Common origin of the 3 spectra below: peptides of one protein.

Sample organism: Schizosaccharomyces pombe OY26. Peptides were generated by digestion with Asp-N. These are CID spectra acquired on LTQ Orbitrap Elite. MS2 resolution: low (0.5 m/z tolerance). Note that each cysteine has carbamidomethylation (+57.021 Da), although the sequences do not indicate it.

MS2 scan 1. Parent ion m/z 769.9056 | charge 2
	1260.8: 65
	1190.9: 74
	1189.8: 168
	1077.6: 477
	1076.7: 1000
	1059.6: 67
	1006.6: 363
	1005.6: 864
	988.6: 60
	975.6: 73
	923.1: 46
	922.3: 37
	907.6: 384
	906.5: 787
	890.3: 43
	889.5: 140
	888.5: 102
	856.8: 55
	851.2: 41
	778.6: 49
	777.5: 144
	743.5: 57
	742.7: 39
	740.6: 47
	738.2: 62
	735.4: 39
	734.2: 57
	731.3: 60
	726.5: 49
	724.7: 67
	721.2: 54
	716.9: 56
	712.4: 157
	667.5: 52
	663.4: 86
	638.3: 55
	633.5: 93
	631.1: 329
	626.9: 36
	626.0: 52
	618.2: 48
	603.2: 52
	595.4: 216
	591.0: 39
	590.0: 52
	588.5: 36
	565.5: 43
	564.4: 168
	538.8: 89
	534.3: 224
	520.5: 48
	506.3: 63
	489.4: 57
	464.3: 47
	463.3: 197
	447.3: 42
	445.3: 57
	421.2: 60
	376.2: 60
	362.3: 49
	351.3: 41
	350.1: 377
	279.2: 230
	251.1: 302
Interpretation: DYALAVENVTTSKK
Reliability: almost certain, 99%
Other possibilities: none
Assignments:
| m/z | ion |
|---|---|
| 251.1 | a2 |
| 279.2 | b2 |
| 350.1 | b3 |
| 351.3 | b3 13C |
| 362.3 | y3 |
| 463.3 | b4 or y4 |
| 506.3 | a5 |
| 534.3 | b5 |
| 538.8 | y10^2 |
| 564.4 | y5 |
| 565.5 | y5 13C |
| 595.4 | y11^2 |
| 631.1 | y12^2 |
| 633.5 | b6 |
| 663.4 | y6 |
| 712.4 | y13^2 |
| 777.5 | y7 |
| 778.6 | y7 13C |
| 888.5 | y8-18 |
| 889.5 | y8-17 |
| 890.3 | y8-17 13C |
| 906.5 | y8 |
| 907.6 | y8 13C |
| 975.6 | b9 |
| 988.6 | y9-17 |
| 1005.6 | y9 |
| 1006.6 | y9 13C |
| 1076.7 | y10 |
| 1077.6 | y10 13C |
| 1189.8 | y11 |
| 1190.9 | y11 13C |
| 1260.8 | y12 |

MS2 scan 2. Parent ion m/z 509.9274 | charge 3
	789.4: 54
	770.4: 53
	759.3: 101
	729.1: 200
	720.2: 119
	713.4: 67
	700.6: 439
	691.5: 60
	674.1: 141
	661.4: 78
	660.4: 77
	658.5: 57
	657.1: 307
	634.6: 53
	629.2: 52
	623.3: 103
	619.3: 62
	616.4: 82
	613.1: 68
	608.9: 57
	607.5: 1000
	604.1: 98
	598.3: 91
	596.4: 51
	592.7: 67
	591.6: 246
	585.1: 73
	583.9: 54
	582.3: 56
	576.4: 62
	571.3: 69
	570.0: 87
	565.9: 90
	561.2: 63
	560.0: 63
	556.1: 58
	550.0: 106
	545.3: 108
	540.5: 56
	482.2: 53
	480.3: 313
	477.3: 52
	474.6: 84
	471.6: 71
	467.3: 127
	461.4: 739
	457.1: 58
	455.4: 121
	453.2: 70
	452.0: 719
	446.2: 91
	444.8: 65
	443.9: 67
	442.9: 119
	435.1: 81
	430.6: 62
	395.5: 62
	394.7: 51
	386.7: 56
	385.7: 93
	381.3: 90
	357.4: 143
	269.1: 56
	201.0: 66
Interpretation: AGSVDKPSYELFSK
Reliability: almost certain, 99%
Other possibilities: none
Assignments:
| m/z | ion |
|---|---|
| 381.3 | y3 |
| 467.3 | y12^3 |
| 550.0 | y9^2 |
| 607.5 | y10^2 |
| 623.3 | y5 |
| 657.1 | y11^2 |
| 700.6 | y12^2 |
| 729.1 | y13^2 |

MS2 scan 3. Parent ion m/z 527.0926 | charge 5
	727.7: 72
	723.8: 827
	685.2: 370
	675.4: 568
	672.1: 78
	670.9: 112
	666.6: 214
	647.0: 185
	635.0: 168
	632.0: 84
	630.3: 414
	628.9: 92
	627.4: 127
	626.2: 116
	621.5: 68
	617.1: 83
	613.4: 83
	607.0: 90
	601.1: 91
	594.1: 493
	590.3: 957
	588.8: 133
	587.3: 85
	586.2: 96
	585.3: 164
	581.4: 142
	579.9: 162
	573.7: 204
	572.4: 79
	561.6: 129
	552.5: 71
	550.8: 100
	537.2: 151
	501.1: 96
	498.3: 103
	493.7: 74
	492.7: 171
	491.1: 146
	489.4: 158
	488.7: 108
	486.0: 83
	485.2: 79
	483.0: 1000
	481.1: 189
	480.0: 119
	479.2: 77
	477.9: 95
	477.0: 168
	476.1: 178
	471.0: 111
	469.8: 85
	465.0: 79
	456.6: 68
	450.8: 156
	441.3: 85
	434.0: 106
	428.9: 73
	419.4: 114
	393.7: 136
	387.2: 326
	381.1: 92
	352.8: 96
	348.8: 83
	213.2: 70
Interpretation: DSCRKANKLIPGIGHRIKSRNNP
Reliability: almost certain, 99%
Other possibilities: none
Assignments:
| m/z | ion |
|---|---|
| 213.2 | y2-17 |
| 483.0 | y13^3 |
| 594.1 | b10^2 |
| 630.3 | b5-17 |
| 670.9 | b12^2 |
| 675.4 | y12^2 |
| 723.8 | y13^2 |
| 727.7 | b13^2 |

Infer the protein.
Probable ATP-citrate synthase subunit 1 (SPBC1703.07, Q9P7W3).

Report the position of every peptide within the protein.
AGSVDKPSYELFSK (2-15), DSCRKANKLIPGIGHRIKSRNNP (481-503), DYALAVENVTTSKK (525-538).

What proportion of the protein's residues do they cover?
8% coverage, from 51 of 615 residues.